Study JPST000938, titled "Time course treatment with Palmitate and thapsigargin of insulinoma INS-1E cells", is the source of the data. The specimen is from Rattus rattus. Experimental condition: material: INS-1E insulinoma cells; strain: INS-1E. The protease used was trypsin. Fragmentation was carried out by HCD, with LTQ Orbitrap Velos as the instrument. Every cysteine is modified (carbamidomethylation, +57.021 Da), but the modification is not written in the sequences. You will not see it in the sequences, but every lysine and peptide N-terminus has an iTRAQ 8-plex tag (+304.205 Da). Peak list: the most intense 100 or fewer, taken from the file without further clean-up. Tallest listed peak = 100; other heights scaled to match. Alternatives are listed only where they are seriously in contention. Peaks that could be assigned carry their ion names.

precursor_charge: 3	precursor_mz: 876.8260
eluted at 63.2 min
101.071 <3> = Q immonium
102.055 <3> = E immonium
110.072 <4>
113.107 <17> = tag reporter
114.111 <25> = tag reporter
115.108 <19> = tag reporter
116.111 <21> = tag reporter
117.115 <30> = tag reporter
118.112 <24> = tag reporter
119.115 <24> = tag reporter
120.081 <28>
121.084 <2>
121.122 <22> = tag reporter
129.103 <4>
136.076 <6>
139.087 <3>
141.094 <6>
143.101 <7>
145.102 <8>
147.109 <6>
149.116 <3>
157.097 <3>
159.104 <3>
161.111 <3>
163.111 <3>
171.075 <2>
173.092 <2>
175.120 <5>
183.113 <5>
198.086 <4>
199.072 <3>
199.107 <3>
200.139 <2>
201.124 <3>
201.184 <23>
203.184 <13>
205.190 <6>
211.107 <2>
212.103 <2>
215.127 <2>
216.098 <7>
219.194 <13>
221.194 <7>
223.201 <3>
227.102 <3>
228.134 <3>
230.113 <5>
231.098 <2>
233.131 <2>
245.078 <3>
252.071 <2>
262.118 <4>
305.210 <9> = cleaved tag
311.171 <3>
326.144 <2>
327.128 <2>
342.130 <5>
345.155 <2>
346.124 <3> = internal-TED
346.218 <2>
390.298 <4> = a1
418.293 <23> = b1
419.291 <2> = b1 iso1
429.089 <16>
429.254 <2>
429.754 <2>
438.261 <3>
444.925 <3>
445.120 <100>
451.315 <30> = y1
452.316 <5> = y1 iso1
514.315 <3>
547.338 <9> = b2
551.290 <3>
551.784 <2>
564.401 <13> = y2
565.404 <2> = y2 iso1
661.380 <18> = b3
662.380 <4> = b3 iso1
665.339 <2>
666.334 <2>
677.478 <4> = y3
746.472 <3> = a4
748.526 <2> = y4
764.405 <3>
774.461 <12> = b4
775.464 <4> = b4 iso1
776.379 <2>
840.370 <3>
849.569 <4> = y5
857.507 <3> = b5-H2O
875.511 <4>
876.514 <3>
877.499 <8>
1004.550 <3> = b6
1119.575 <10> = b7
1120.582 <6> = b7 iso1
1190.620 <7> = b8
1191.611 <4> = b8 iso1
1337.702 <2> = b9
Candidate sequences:
#1 IENLTEDAFNTQVTALIK: 99%
PTMs: only the fixed ones; Calculated monoisotopic mass: 2627.4632 Da; Backbone bonds with an ion: 13 of 17; Order taken from the database: T5-E6, N10-V13